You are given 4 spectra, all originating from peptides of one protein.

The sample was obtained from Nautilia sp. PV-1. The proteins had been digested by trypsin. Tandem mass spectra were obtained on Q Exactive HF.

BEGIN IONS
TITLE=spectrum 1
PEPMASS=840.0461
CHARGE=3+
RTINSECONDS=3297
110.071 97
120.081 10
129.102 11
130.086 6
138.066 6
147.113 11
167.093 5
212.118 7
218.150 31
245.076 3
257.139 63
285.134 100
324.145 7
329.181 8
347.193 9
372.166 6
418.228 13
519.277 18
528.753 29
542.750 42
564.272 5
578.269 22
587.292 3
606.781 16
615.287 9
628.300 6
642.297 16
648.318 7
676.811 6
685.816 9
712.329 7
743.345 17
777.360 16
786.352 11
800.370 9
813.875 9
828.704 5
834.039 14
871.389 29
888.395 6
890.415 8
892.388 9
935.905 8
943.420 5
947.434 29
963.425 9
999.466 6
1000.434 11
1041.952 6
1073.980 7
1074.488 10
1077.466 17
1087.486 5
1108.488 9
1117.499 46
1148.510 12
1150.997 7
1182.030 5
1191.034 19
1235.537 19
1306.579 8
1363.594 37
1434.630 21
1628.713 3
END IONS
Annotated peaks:
110.07  immonium H
120.08  immonium F
129.10  y1-H2O
130.09  y1-NH3
147.11  y1
218.15  y2
245.08  int(DE)
257.14  a2
285.13  b2
329.18  y3-H2O
347.19  y3
372.17  b3
418.23  y4
519.28  y5
542.75  b10^2
578.27  b11^2
587.29  a6
606.78  b12^2
615.29  b6
642.30  b13^2
648.32  y6
676.81  b14-H2O^2
685.82  b14^2
712.33  b15-H2O^2
743.35  b7
777.36  y7
786.35  y16^2
813.88  b17^2
834.04  p-H2O^3
871.39  b18^2
888.40  y18^2
890.42  b8
892.39  y8
935.91  b19^2
943.42  y19-H2O^2
947.43  b9
963.43  y9
1000.43  b20^2
1041.95  b21-H2O^2
1073.98  y22^2
1074.49  y22^2 isotope
1077.47  y10
1108.49  y23-H2O^2
1117.50  y23^2
1148.51  y11
1151.00  b23^2
1182.03  y24-H2O^2
1191.03  y24^2
1235.54  y12
1306.58  y13
1363.59  y14
1434.63  y15
1628.71  y17
Top hit: HFSSGVQFGHAGASANADEETAEAK - 99%

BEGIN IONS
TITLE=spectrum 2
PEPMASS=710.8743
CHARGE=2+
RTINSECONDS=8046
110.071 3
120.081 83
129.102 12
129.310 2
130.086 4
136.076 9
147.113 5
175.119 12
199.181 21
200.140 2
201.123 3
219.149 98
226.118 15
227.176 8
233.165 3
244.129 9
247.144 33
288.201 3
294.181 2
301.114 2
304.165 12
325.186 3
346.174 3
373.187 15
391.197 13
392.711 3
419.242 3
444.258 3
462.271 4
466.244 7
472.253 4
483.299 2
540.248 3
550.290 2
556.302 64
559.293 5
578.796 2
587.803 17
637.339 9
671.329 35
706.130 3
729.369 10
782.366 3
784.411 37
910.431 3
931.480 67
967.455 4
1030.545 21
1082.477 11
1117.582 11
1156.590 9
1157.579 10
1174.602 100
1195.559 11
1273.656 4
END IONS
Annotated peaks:
110.07  immonium H
120.08  immonium F
175.12  y1
219.15  a2
226.12  int(VGS-H2O)
244.13  int(VGS)
247.14  b2
288.20  y2
304.17  b3
373.19  b4-H2O
391.20  b4
392.71  y6^2
419.24  y3
466.24  y7^2
472.25  b5-H2O
550.29  y9-H2O^2
556.30  y4
559.29  y9^2
578.80  y10-H2O^2
587.80  y10^2
637.34  b6
671.33  y5
784.41  y6
931.48  y7
1030.55  y8
1117.58  y9
1156.59  y10-H2O
1157.58  y10-NH3
1174.60  y10
Top hit: FVGSVFLDHMLR - 99%

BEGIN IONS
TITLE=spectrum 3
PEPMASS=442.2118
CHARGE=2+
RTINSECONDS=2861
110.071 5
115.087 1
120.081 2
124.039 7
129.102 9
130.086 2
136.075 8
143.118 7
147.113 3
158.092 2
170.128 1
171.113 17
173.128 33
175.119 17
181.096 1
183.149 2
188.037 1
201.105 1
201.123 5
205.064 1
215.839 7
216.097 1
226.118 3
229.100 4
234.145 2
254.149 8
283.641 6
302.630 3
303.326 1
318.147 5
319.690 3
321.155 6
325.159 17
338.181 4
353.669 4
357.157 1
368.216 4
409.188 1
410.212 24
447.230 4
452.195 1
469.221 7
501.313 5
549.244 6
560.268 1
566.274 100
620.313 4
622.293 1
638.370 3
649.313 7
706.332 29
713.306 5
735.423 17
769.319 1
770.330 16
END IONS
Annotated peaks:
136.08  immonium Y
143.12  a2
158.09  y1-NH3
171.11  b2
175.12  y1
201.11  int(PM-CO)
205.06  int(GM(ox))
229.10  int(PM)
254.15  b3-CH4SO
283.64  y4^2
318.15  b3
321.16  y2-NH3
325.16  y5-CH4SO^2
338.18  y2
357.16  y5^2
410.21  p-CH4SO^2
452.20  y3-NH3
469.22  y3
549.24  y4-NH3
566.27  y4
649.31  y5-CH4SO
706.33  y6-CH4SO
713.31  y5
770.33  y6
Top hit: LGM(ox)PMYR - 99%

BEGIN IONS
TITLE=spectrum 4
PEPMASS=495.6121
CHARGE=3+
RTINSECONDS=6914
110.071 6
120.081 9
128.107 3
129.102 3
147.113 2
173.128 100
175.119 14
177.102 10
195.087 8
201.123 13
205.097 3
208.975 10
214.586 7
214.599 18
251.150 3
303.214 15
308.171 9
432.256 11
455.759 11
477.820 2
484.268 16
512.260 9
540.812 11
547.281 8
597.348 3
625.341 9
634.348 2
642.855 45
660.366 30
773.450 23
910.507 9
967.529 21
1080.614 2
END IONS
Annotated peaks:
110.07  immonium H
120.08  immonium F
173.13  a2
175.12  y1
177.10  int(GF-CO)
195.09  int(GH)
201.12  b2
205.10  int(GF)
251.15  int(HI)
303.21  y2
308.17  int(IGH)
432.26  y3
455.76  y7^2
484.27  y8^2
540.81  y9^2
547.28  y4
634.35  y11-NH3^2
642.86  y11^2
660.37  y5
773.45  y6
910.51  y7
967.53  y8
1080.61  y9
Top hit: SIGFIGHILDEKR - 99%

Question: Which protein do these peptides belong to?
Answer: ATP-citrate synthase (ATP-citrate (Pro-S-)-lyase) (NAMH_0714, B9L917, Nautilia profundicola).

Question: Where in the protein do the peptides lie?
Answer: FVGSVFLDHMLR (205-216), HFSSGVQFGHAGASANADEETAEAK (264-288), SIGFIGHILDEKR (580-592), LGMPMYR (593-599).

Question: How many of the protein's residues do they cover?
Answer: Residue count: 57 covered of 615 total (9%).